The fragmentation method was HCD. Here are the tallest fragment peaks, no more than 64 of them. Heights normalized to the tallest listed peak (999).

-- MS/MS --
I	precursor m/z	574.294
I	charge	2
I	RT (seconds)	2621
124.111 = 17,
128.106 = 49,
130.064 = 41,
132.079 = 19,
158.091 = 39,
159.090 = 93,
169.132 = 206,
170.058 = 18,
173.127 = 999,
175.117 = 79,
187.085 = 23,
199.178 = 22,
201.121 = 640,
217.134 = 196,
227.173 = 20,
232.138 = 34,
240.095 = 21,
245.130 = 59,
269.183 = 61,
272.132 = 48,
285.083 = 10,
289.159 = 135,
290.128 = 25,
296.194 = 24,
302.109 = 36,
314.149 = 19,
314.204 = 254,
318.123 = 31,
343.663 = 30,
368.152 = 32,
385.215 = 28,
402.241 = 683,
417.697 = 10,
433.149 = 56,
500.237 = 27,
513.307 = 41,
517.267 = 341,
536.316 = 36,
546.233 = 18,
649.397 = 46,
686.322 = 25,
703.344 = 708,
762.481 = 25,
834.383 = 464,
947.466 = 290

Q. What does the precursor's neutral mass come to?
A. 1146.573 Da = 2 × (m/z − 1.00728).

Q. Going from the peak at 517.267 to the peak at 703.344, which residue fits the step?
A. The match is tryptophan (W): gap 186.077, residue mass 186.079.

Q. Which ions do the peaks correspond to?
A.
173.127 → a2
703.344 → y6
402.241 → y4
201.121 → b2
834.383 → y7
517.267 → y5
947.466 → y8
314.204 → b3
217.134 → internal IM-CO
289.159 → y3
159.090 → imm W
175.117 → y1
245.130 → internal IM
433.149 → internal MWD
272.132 → y3-NH3
158.091 → y1-NH3
302.109 → internal WD
232.138 → y2
318.123 → internal MW
343.663 → y6-NH3^2
385.215 → y4-NH3
500.237 → y5-NH3
686.322 → y6-NH3
290.128 → internal MW-CO
296.194 → b3-H2O
199.178 → internal II-CO
227.173 → internal II
546.233 → internal IMWD
417.697 → y7^2

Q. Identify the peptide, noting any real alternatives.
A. SIIMWDIGGR
Reliability: firm

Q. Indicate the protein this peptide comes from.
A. WD repeat and FYVE domain-containing protein 1 (WDFY1, Q8IWB7), residues 222 to 231.

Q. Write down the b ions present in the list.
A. b2 and b3.

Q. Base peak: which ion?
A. m/z 173.127 corresponds to a2, i.e. the first 2 residues (SI), charge 1+, minus CO.